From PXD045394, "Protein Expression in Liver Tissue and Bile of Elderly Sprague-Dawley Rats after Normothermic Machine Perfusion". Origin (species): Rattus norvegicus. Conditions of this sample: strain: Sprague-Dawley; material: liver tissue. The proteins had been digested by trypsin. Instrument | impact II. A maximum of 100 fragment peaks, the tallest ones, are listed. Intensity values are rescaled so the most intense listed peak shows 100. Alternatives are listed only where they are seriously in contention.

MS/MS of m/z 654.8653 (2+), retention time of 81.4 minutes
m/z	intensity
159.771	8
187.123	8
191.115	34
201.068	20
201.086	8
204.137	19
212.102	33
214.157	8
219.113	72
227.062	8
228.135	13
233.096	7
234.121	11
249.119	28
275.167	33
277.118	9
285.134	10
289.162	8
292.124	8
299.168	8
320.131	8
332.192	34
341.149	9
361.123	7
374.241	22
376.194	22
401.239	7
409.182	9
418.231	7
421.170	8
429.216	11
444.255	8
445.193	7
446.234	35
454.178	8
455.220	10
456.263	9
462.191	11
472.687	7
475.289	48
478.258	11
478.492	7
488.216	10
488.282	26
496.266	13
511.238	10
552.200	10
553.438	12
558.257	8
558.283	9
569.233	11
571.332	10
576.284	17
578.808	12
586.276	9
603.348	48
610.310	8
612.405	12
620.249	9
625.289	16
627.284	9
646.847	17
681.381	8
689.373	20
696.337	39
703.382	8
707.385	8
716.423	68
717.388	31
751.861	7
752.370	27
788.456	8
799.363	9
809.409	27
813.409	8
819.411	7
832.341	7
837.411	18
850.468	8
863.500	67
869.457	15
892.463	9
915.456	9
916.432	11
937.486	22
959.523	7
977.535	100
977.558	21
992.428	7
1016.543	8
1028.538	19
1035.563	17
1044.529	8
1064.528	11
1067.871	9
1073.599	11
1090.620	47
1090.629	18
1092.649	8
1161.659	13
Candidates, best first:
* FALNFLQTVAGK (confidence 99%)
Monoisotopic mass: 1307.7238 Da
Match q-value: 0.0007
Source protein: Microsomal triglyceride transfer protein large subunit (Mttp, D4A1W8)
Organism: Rattus norvegicus
Neutral mass: 1307.716 Da
Ion assignments: {"y2": 204.137, "y3": 275.167, "y4": 374.241, "y5": 475.289, "y6": 603.348, "y7": 716.423, "y8": 863.500, "y9": 977.535, "y10": 1090.629, "y11": 1161.659, "b2": 219.113, "b3": 332.192, "b4": 446.234, "y9-H2O": 959.523, "y10-NH3": 1073.599, "b4-NH3": 429.216, "b5-NH3": 576.284, "b6-NH3": 689.373, "b9-H2O": 1016.543, "a2": 191.115, "internal-LN": 228.135}